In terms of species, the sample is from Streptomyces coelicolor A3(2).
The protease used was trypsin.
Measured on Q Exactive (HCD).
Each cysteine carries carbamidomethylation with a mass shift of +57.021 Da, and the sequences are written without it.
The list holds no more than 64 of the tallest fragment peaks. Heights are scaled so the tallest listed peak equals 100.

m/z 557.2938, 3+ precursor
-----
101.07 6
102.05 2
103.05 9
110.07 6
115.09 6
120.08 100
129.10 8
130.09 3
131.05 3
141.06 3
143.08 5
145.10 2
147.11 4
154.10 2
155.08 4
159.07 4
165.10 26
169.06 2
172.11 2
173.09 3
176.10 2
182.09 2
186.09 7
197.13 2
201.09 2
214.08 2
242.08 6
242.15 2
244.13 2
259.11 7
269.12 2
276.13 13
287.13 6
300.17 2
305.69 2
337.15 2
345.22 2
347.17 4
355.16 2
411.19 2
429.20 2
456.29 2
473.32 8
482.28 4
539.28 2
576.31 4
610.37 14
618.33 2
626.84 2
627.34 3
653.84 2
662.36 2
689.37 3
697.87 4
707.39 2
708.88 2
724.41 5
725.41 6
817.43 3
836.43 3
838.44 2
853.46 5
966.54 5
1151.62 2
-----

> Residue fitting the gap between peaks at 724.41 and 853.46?
The spacing of 129.05 matches glutamate (E), whose residue mass is 129.04.

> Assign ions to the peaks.
y1 at 147.11 | y4 at 473.32 | y5 at 610.37 | y5++ at 305.69 | y6 at 724.41 | y7 at 853.46 | y8 at 966.54 | y10 at 1151.62 | y10++ at 576.31 | y11++ at 626.84 | y12++ at 662.36 | y13++ at 697.87 | b2 at 276.13 | b3 at 347.17 | y1-H2O at 129.10 | y1-NH3 at 130.09 | y4-NH3 at 456.29 | y6-NH3 at 707.39 | y7-NH3 at 836.43 | y11-NH3++ at 618.33 | y12-NH3++ at 653.84 | y13-NH3++ at 689.37 | b2-NH3 at 259.11 | AA-CO internal at 115.09 | TG-H2O internal at 141.06 | AA internal at 143.08 | AT-CO internal at 145.10 | AT-H2O internal at 155.08 | TG internal at 159.07 | AT internal at 173.09 | GQ internal at 186.09 | QL internal at 242.15 | AAT internal at 244.13 | TGQ-H2O internal at 269.12 | TGQ internal at 287.13 | imm Q at 101.07 | imm E at 102.05 | imm H at 110.07 | imm F at 120.08 | y11++ isotope at 627.34

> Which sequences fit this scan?
FQAATGQLENHGRLK
Probability correct: 99%
Also possible: none

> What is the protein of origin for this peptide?
Large ribosomal subunit protein uL29 (rpmC, Q9L0D2), residues 34 to 48.